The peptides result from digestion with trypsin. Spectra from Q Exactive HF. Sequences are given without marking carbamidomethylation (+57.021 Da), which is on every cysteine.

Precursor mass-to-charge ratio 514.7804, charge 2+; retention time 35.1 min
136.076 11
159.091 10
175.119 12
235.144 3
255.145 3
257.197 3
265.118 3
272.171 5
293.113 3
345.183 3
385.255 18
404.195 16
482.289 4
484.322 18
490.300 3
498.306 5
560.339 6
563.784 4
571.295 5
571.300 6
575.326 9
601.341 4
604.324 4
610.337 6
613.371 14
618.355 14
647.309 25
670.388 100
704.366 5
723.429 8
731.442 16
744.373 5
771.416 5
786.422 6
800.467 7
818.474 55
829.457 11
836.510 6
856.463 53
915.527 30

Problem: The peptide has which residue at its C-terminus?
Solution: Residue: arginine (R).

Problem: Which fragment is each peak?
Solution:
175.119,y1 +R
272.171,y2 +P
385.255,y3 +L
484.322,y4 +V
613.371,y5 +E
670.388,y6 +G
856.463,y7 +W
255.145,y2-17
159.091,W immonium

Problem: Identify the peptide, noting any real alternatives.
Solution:
  ATWGEVLPR, probability 99%
Apparently also in the isolation window: LPSIQTLTR, charge 2, m/z 514.81; its peaks: y4 490.300, y5 618.355, y6 731.442, y7 818.474, y8 915.527